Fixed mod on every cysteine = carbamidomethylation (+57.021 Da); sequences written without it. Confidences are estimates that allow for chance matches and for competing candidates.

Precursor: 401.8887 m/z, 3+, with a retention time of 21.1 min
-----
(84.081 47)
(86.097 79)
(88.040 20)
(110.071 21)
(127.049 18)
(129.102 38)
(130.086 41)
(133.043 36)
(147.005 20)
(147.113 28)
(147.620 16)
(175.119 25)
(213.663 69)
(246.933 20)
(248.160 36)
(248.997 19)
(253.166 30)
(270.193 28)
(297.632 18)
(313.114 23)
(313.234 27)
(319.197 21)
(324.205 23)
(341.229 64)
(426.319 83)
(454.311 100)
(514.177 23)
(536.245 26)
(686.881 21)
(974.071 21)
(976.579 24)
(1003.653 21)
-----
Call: IRALVDGCATK (0.99)
Molecular formula: C50H90N16O16S | Precursor error: +0.1 ppm | Explained intensity: 67% | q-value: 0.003 | Termini: one end was not made by the enzyme | Order not shown by the fragments: I1-R2, V5-D6, G7-C8
Annotation: [(84.08, "imm(K-NH3)"), (86.10, "imm(L/I)"), (88.04, "imm(D)"), (129.10, "y1-H2O"), (130.09, "y1-NH3"), (133.04, "imm(C(cam))"), (147.11, "y1"), (248.16, "y2"), (253.17, "b2-NH3"), (270.19, "b2"), (313.23, "a3"), (319.20, "y3"), (324.21, "b3-NH3"), (341.23, "b3"), (426.32, "a4"), (454.31, "b4"), (536.25, "y5")]

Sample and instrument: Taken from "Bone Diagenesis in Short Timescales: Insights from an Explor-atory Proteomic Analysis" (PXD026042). The sample was taken from Rattus rattus. Bone decalcified in 10% formic acid; the insoluble pellet was extracted with guanidine hydrochloride, buffer-exchanged, reduced, alkylated, trypsin-digested and C18-desalted; nanoLC-MS/MS on a Q Exactive Plus with a top-10 DDA method. Sample conditions: material: limb bone; extract: acid-insoluble guanidine hydrochloride extract. The enzyme used for digestion was trypsin.